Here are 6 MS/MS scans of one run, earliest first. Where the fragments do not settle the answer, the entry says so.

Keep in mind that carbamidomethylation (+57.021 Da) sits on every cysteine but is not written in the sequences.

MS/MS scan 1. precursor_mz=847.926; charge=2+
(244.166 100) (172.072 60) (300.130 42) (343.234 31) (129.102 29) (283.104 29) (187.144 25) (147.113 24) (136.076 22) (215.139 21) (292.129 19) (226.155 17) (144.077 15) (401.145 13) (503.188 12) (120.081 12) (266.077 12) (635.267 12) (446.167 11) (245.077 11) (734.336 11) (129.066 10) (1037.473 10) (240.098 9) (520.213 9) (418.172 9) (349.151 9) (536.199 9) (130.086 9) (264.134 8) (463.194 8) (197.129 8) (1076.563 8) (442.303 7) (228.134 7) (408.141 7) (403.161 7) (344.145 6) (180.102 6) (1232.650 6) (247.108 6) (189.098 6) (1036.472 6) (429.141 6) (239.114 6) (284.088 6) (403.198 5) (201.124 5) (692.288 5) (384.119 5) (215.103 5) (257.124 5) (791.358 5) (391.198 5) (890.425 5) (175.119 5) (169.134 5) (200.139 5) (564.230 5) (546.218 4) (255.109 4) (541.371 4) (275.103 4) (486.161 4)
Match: [Carbamyl]-QQYGVDEYQVVVPK - 0.90
Calculated mass: 1693.8312 Da | Share of listed intensity explained: 68% | Neutral mass: 1693.837 Da
Peak identities:
(244.166 100)[y2] (172.072 60)[b1] (300.130 42)[b2] (343.234 31)[y3] (129.102 29)[y1-H2O] (283.104 29)[b2-NH3] (187.144 25)[none] (147.113 24)[y1] (136.076 22)[imm(Y)] (215.139 21)[none] (292.129 19)[internal-QY] (226.155 17)[y2-H2O] (144.077 15)[a1] (401.145 13)[none] (503.188 12)[b4-NH3] (120.081 12)[none] (266.077 12)[none] (635.267 12)[none] (446.167 11)[b3-NH3] (245.077 11)[internal-DE] (734.336 11)[none] (129.066 10)[none] (1037.473 10)[none] (240.098 9)[none] (520.213 9)[b4] (418.172 9)[none] (349.151 9)[internal-QYG] (536.199 9)[internal-DEYQ] (130.086 9)[y1-NH3] (264.134 8)[internal-QY-CO] (463.194 8)[b3] (197.129 8)[internal-VP] (1076.563 8)[y9] (442.303 7)[y4] (228.134 7)[internal-QV] (408.141 7)[internal-DEY] (403.161 7)[none] (344.145 6)[internal-VDE] (180.102 6)[none] (1232.650 6)[y11] (247.108 6)[none] (189.098 6)[none] (1036.472 6)[none] (429.141 6)[none] (239.114 6)[none] (284.088 6)[none] (403.198 5)[none] (201.124 5)[none] (692.288 5)[none] (384.119 5)[none] (215.103 5)[internal-VD] (257.124 5)[none] (791.358 5)[none] (391.198 5)[internal-YQV] (890.425 5)[none] (175.119 5)[none] (169.134 5)[internal-VP-CO] (200.139 5)[internal-QV-CO] (564.230 5)[none] (546.218 4)[none] (255.109 4)[none] (541.371 4)[y5] (275.103 4)[none] (486.161 4)[none]

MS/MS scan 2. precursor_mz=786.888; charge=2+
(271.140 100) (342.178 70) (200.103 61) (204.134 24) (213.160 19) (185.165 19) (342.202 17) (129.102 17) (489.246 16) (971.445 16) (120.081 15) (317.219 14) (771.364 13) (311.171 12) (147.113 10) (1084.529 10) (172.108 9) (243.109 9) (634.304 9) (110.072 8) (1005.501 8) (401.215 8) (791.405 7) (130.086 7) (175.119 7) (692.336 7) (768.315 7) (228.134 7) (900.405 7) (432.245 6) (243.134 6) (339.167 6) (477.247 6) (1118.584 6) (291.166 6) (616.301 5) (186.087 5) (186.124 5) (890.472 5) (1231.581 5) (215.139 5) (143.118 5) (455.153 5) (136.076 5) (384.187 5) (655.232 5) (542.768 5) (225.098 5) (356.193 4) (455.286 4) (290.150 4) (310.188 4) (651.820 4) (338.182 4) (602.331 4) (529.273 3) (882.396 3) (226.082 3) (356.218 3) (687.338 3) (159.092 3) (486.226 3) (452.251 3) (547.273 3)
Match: [Carbamyl]-GVAAFLAEHSDDLGK - 0.90
Calculated mass: 1571.7580 Da | Share of listed intensity explained: 67% | Neutral mass: 1571.761 Da
Peak identities:
(271.140 100)[b3] (342.178 70)[b4] (200.103 61)[b2] (204.134 24)[y2] (213.160 19)[none] (185.165 19)[none] (342.202 17)[none] (129.102 17)[y1-H2O] (489.246 16)[b5] (971.445 16)[y9] (120.081 15)[imm(F)] (317.219 14)[y3] (771.364 13)[y7] (311.171 12)[none] (147.113 10)[y1] (1084.529 10)[y10] (172.108 9)[a2] (243.109 9)[none] (634.304 9)[y6] (110.072 8)[imm(H)] (1005.501 8)[none] (401.215 8)[none] (791.405 7)[none] (130.086 7)[y1-NH3] (175.119 7)[none] (692.336 7)[none] (768.315 7)[none] (228.134 7)[none] (900.405 7)[y8] (432.245 6)[y4] (243.134 6)[none] (339.167 6)[none] (477.247 6)[none] (1118.584 6)[none] (291.166 6)[none] (616.301 5)[y11(2+)] (186.087 5)[none] (186.124 5)[y2-H2O] (890.472 5)[none] (1231.581 5)[none] (215.139 5)[none] (143.118 5)[none] (455.153 5)[internal-HSDD] (136.076 5)[none] (384.187 5)[none] (655.232 5)[none] (542.768 5)[y10(2+)] (225.098 5)[internal-HS] (356.193 4)[none] (455.286 4)[none] (290.150 4)[internal-AAF] (310.188 4)[none] (651.820 4)[y12(2+)] (338.182 4)[none] (602.331 4)[b6] (529.273 3)[none] (882.396 3)[y8-H2O] (226.082 3)[none] (356.218 3)[none] (687.338 3)[y13(2+)] (159.092 3)[none] (486.226 3)[y9(2+)] (452.251 3)[none] (547.273 3)[y5]

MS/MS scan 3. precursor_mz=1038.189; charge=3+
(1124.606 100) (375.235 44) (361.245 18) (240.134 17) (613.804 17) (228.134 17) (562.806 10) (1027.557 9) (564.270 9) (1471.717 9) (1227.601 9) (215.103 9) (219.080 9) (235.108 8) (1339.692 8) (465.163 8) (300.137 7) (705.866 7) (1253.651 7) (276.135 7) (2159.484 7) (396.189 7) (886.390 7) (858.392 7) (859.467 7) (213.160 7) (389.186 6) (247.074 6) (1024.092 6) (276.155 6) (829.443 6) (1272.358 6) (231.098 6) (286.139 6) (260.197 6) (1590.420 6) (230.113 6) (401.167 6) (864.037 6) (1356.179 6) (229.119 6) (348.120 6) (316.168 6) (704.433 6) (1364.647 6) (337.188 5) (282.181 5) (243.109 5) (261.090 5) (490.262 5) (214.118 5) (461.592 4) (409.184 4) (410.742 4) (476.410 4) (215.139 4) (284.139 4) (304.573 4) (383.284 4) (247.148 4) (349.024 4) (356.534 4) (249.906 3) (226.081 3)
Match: DMFQNHLLQVLAMVSMEPPAAINADSIR picked at isotope +1 - 0.90
Calculated mass: 3110.5351 Da | Share of listed intensity explained: 60% | Neutral mass: 3111.545 Da (M+1 peak)
Peak identities:
(1124.606 100)[y11] (375.235 44)[y3] (361.245 18)[none] (240.134 17)[internal-PAA] (613.804 17)[b10(2+)] (228.134 17)[internal-QV] (562.806 10)[y11(2+)] (1027.557 9)[y10] (564.270 9)[b9(2+)] (1471.717 9)[y14] (1227.601 9)[none] (215.103 9)[none] (219.080 9)[a2] (235.108 8)[none] (1339.692 8)[b11] (465.163 8)[none] (300.137 7)[none] (705.866 7)[b12(2+)] (1253.651 7)[y12] (276.135 7)[internal-FQ] (2159.484 7)[none] (396.189 7)[none] (886.390 7)[b7] (858.392 7)[a7] (859.467 7)[y8] (213.160 7)[internal-VL] (389.186 6)[internal-AMVS] (247.074 6)[b2] (1024.092 6)[none] (276.155 6)[none] (829.443 6)[none] (1272.358 6)[none] (231.098 6)[none] (286.139 6)[none] (260.197 6)[none] (1590.420 6)[none] (230.113 6)[none] (401.167 6)[none] (864.037 6)[none] (1356.179 6)[none] (229.119 6)[none] (348.120 6)[internal-SME] (316.168 6)[internal-LAM] (704.433 6)[none] (1364.647 6)[none] (337.188 5)[internal-PPAA] (282.181 5)[none] (243.109 5)[internal-QN] (261.090 5)[internal-ME] (490.262 5)[y4] (214.118 5)[none] (461.592 4)[none] (409.184 4)[none] (410.742 4)[none] (476.410 4)[none] (215.139 4)[none] (284.139 4)[none] (304.573 4)[none] (383.284 4)[none] (247.148 4)[none] (349.024 4)[none] (356.534 4)[none] (249.906 3)[none] (226.081 3)[none]

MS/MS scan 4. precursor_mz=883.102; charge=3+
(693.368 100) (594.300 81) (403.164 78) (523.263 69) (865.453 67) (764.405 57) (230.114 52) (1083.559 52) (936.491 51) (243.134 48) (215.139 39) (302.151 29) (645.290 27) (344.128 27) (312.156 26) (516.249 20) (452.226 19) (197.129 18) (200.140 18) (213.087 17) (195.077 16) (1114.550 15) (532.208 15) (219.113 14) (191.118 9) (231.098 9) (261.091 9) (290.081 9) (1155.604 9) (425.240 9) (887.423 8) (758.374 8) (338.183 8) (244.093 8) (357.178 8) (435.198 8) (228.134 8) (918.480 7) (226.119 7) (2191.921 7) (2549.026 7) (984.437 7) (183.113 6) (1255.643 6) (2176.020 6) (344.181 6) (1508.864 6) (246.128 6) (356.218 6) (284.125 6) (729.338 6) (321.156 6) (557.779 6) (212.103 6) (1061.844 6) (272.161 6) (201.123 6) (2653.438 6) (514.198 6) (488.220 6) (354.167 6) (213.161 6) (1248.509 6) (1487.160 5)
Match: IECLELENLM[Oxidation]ETAFATAVAANYR picked at isotope +2 - 0.90
Calculated mass: 2644.2513 Da | Share of listed intensity explained: 74% | Neutral mass: 2646.284 Da (M+2 peak)
Peak identities:
(693.368 100)[y6] (594.300 81)[y5] (403.164 78)[b3] (523.263 69)[y4] (865.453 67)[y8] (764.405 57)[y7] (230.114 52)[none] (1083.559 52)[y10] (936.491 51)[y9] (243.134 48)[b2] (215.139 39)[a2] (302.151 29)[none] (645.290 27)[b5] (344.128 27)[none] (312.156 26)[none] (516.249 20)[b4] (452.226 19)[y3] (197.129 18)[none] (200.140 18)[internal-NL-CO] (213.087 17)[internal-ET-H2O] (195.077 16)[none] (1114.550 15)[b9] (532.208 15)[internal-ECLE] (219.113 14)[internal-AF] (191.118 9)[internal-AF-CO] (231.098 9)[internal-ET] (261.091 9)[none] (290.081 9)[internal-EC] (1155.604 9)[none] (425.240 9)[none] (887.423 8)[b7] (758.374 8)[b6] (338.183 8)[y2] (244.093 8)[internal-EN] (357.178 8)[internal-LEN] (435.198 8)[y3-NH3] (228.134 8)[internal-NL] (918.480 7)[y9-H2O] (226.119 7)[none] (2191.921 7)[none] (2549.026 7)[none] (984.437 7)[b8-NH3] (183.113 6)[none] (1255.643 6)[y12] (2176.020 6)[b20-H2O] (344.181 6)[none] (1508.864 6)[none] (246.128 6)[none] (356.218 6)[internal-LEL] (284.125 6)[none] (729.338 6)[none] (321.156 6)[y2-NH3] (557.779 6)[none] (212.103 6)[none] (1061.844 6)[none] (272.161 6)[internal-TAV] (201.123 6)[none] (2653.438 6)[none] (514.198 6)[none] (488.220 6)[none] (354.167 6)[none] (213.161 6)[none] (1248.509 6)[none] (1487.160 5)[none]

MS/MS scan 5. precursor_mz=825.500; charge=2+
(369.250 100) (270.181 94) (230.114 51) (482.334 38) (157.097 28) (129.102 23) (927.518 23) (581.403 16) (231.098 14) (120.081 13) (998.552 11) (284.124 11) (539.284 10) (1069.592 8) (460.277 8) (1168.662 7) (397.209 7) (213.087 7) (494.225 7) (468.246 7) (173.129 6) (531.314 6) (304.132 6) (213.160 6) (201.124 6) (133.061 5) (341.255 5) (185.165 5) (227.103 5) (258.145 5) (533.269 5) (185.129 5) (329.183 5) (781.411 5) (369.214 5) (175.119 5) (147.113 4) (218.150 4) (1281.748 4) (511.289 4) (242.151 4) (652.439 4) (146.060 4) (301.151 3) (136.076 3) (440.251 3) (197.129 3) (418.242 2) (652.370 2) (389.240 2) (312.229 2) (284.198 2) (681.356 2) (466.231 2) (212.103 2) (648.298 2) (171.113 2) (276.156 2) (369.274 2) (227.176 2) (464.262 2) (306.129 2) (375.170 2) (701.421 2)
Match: [Carbamyl]-ILVLVAAPEGIAALEK - 0.90
Calculated mass: 1648.9764 Da | Share of listed intensity explained: 72% | Neutral mass: 1648.985 Da
Peak identities:
(369.250 100)[b3] (270.181 94)[b2] (230.114 51)[none] (482.334 38)[b4] (157.097 28)[b1] (129.102 23)[a1] (927.518 23)[y9] (581.403 16)[b5] (231.098 14)[none] (120.081 13)[none] (998.552 11)[y10] (284.124 11)[internal-PEG] (539.284 10)[internal-PEGIAA] (1069.592 8)[y11] (460.277 8)[y4] (1168.662 7)[y12] (397.209 7)[internal-PEGI] (213.087 7)[none] (494.225 7)[none] (468.246 7)[internal-PEGIA] (173.129 6)[none] (531.314 6)[y5] (304.132 6)[none] (213.160 6)[internal-LV] (201.124 6)[none] (133.061 5)[none] (341.255 5)[a3] (185.165 5)[internal-LV-CO] (227.103 5)[internal-PE] (258.145 5)[y2-H2O] (533.269 5)[none] (185.129 5)[internal-IA] (329.183 5)[none] (781.411 5)[none] (369.214 5)[none] (175.119 5)[none] (147.113 4)[y1] (218.150 4)[none] (1281.748 4)[y13] (511.289 4)[none] (242.151 4)[internal-VAA] (652.439 4)[b6] (146.060 4)[none] (301.151 3)[none] (136.076 3)[none] (440.251 3)[none] (197.129 3)[none] (418.242 2)[none] (652.370 2)[none] (389.240 2)[y3] (312.229 2)[internal-VLV] (284.198 2)[internal-LVA] (681.356 2)[none] (466.231 2)[none] (212.103 2)[none] (648.298 2)[none] (171.113 2)[internal-VA] (276.156 2)[y2] (369.274 2)[none] (227.176 2)[none] (464.262 2)[y9(2+)] (306.129 2)[none] (375.170 2)[none] (701.421 2)[y7]

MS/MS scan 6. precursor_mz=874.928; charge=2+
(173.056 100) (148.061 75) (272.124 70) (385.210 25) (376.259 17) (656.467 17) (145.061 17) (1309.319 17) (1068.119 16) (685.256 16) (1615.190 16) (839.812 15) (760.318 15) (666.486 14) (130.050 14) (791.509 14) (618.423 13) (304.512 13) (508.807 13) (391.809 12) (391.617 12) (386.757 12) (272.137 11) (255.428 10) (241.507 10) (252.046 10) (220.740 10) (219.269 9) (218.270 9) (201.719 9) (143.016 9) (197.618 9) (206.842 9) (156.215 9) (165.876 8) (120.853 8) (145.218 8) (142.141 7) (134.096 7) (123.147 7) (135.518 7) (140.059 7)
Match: [Carbamyl]-EVLIMSENDIMAIVE - 0.40
Neutral mass: 1747.841 Da
Peak identities:
(173.056 100)[b1] (148.061 75)[y1] (272.124 70)[b2] (385.210 25)[b3] (376.259 17)[none] (656.467 17)[none] (145.061 17)[a1] (1309.319 17)[none] (1068.119 16)[none] (685.256 16)[none] (1615.190 16)[none] (839.812 15)[none] (760.318 15)[none] (666.486 14)[none] (130.050 14)[y1-H2O] (791.509 14)[none] (618.423 13)[none] (304.512 13)[none] (508.807 13)[none] (391.809 12)[none] (391.617 12)[none] (386.757 12)[none] (272.137 11)[none] (255.428 10)[none] (241.507 10)[none] (252.046 10)[none] (220.740 10)[none] (219.269 9)[none] (218.270 9)[none] (201.719 9)[none] (143.016 9)[none] (197.618 9)[none] (206.842 9)[none] (156.215 9)[none] (165.876 8)[none] (120.853 8)[none] (145.218 8)[none] (142.141 7)[none] (134.096 7)[none] (123.147 7)[none] (135.518 7)[none] (140.059 7)[none]

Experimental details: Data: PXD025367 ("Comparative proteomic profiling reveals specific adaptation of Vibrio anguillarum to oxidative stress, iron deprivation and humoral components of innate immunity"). The sample derives from Vibrio anguillarum. The proteins were cleaved with trypsin. Spectra were recorded on Q Exactive using HCD fragmentation.